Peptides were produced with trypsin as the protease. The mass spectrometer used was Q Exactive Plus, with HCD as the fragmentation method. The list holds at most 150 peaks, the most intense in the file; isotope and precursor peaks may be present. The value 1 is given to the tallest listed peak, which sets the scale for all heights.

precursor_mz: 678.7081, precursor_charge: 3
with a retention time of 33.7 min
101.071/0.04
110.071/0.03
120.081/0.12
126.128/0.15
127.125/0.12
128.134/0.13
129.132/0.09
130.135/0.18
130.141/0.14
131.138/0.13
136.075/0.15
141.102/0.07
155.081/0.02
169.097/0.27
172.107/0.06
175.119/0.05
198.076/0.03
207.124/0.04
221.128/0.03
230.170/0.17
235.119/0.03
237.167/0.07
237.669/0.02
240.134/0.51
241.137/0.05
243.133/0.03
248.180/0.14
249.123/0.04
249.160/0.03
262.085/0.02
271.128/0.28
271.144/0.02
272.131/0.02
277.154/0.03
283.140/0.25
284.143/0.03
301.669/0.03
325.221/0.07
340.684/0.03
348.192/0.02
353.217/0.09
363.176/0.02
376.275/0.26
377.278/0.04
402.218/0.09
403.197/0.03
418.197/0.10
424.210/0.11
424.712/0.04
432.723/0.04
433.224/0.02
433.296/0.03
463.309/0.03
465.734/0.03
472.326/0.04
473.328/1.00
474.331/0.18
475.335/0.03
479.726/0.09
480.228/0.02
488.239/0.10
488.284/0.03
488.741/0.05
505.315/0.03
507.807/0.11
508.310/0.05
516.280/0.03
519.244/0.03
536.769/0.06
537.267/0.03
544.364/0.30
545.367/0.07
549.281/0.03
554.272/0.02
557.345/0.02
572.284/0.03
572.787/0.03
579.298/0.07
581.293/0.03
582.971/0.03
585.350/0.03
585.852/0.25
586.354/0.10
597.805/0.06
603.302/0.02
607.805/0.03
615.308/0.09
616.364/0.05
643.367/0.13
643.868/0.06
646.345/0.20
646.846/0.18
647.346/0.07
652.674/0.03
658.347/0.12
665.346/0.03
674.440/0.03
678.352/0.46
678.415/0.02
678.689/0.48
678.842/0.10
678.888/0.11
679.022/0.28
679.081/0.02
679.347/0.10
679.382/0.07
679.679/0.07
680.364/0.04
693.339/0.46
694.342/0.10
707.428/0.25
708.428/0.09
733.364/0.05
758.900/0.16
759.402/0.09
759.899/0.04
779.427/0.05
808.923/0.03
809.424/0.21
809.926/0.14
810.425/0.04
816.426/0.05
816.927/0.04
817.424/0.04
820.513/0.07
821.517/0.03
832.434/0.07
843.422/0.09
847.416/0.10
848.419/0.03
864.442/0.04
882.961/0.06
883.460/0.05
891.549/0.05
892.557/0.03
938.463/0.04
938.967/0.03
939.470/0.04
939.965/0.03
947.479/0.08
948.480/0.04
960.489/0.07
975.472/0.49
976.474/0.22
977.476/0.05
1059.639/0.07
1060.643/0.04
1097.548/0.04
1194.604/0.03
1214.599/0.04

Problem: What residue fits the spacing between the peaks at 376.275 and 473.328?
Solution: Delta = 97.053; match: proline (P) (residue mass 97.053).

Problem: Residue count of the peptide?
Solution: Length: 15 residues.

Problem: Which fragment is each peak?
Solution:
101.071	Q immonium
126.128	reporter ion
127.125	reporter ion
128.134	reporter ion
129.132	reporter ion
130.135	reporter ion
130.141	reporter ion
131.138	reporter ion
136.075	Y immonium
230.170	cleaved tag
237.167	y2++
237.669	y2++ 13C
240.134	int(PAA)
241.137	int(PAA) 13C
283.140	int(PGQ)
284.143	int(PGQ) 13C
348.192	int(ALY)
353.217	int(PAAL)
376.275	y1
377.278	y1 13C
473.328	y2
474.331	y2 13C
475.335	y2 13C2
516.280	int(PAALY)
544.364	y3
545.367	y3 13C
579.298	b3
665.346	a4
693.339	b4
694.342	b4 13C
707.428	y4
708.428	y4 13C
820.513	y5
821.517	y5 13C
847.416	b6
848.419	b6 13C
891.549	y6
892.557	y6 13C
947.479	a7
948.480	a7 13C
975.472	b7
976.474	b7 13C
977.476	b7 13C2
1059.639	y8
1060.643	y8 13C
1214.599	b10

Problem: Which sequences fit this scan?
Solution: [+229.1629]-YGENPGQPAALYAPK[+229.1629]
P(correct): 0.99

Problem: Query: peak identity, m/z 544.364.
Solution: m/z 544.364 corresponds to y3, i.e. the last 3 residues (APK), charge 1+.

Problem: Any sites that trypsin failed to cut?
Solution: Zero missed sites.

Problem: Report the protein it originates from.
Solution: IMP cyclohydrolase (DQK91_04830, A0A6P1ZNU9), residues 47 to 61.